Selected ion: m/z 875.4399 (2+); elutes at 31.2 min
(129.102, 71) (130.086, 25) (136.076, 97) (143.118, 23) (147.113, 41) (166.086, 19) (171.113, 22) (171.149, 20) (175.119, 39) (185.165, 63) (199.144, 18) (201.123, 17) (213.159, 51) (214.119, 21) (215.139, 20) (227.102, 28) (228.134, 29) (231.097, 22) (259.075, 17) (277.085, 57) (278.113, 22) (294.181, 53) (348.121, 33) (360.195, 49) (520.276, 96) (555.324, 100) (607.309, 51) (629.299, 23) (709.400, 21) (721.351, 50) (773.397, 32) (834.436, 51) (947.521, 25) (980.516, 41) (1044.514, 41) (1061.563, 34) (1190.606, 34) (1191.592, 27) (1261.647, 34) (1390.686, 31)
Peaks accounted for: y1 +K at 147.11, y2 +F at 294.18, y4 +PE at 520.28, y5 +S at 607.31, y6 +N at 721.35, y7 +L at 834.44, y8 +L at 947.52, y9 +N at 1061.56, y10 +E at 1190.61, y11 +A at 1261.65, y12 +E at 1390.69, b2 +IV at 213.16, b3 +M(+15.99) at 360.20, y1-H2O at 129.10, y1-NH3 at 130.09, a2 at 185.17, internal-PE at 227.10, internal-NL at 228.13, internal-M(+15.99)E-H2O at 259.08, internal-M(+15.99)E at 277.09, internal-M(+15.99)EA at 348.12
Rank 1: IVM(+15.99)EAENLLNSPEFK - 99%
Formula: C77H124N18O26S | Mass error: -0.1 ppm | Source protein: S-adenosylmethionine synthase (mat, O27429) | Taxon: Methanothermobacter thermautotrophicus | Measured neutral mass: 1748.865 Da

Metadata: Recorded for this sample: organism: SEM1b microbial consortium (Ruminiclostridium thermocellum, Coprothermobacter proteolyticus, Methanothermobacter thermautotrophicus and others); material: cells from culture; medium: spruce cellulose medium; time: 13 h. Digested with trypsin. Fragmentation was carried out by HCD, with Q Exactive as the instrument.